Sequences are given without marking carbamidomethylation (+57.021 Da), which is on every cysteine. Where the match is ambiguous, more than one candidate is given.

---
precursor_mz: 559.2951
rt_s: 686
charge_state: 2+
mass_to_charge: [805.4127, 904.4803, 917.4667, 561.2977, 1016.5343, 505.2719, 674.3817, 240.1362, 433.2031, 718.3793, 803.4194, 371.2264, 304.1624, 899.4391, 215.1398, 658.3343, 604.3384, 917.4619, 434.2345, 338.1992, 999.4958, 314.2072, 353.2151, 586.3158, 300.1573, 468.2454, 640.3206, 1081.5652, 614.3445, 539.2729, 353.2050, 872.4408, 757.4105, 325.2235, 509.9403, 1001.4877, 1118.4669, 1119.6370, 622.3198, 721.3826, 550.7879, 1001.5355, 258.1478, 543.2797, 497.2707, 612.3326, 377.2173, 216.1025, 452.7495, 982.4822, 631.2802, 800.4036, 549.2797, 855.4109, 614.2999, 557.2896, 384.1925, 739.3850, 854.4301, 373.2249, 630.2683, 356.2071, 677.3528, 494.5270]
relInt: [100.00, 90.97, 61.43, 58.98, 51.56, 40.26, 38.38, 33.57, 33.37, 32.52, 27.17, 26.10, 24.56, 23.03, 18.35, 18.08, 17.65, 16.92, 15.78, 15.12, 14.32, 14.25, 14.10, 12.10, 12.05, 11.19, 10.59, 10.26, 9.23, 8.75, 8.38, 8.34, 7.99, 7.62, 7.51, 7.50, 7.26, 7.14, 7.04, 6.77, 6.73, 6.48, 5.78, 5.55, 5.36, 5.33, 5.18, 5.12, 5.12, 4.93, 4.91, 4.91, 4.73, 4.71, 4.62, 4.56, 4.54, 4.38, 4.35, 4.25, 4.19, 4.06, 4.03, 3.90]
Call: TVNELKEER (firm)
Elemental formula: C46H80N14O18 | Monoisotopic mass: 1116.5775 Da | Mass error: -1.7 ppm | Intensity explained: 32% | Protein: Malate dehydrogenase (mdh, B2UKY5) | Location: 312-320 | Measured neutral mass: 1116.576 Da | Specificity: one end was not made by the enzyme
Peak labels: y7 917.4667, y4 561.2977, y8 1016.5343, y5 674.3817, y3 433.2031, y6 803.4194, int ELK 371.2264, y2 304.1624, int ELK-H2O 353.2151, b5 557.2896

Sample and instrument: Sample origin: Akkermansia muciniphila ATCC BAA-835. The sample: strain: ATCC BAA-835; treatment: monoculture; medium: BHI base medium; material: cell pellet; time: 24 h. The proteins underwent trypsin digestion. Acquisition instrument: timsTOF Pro.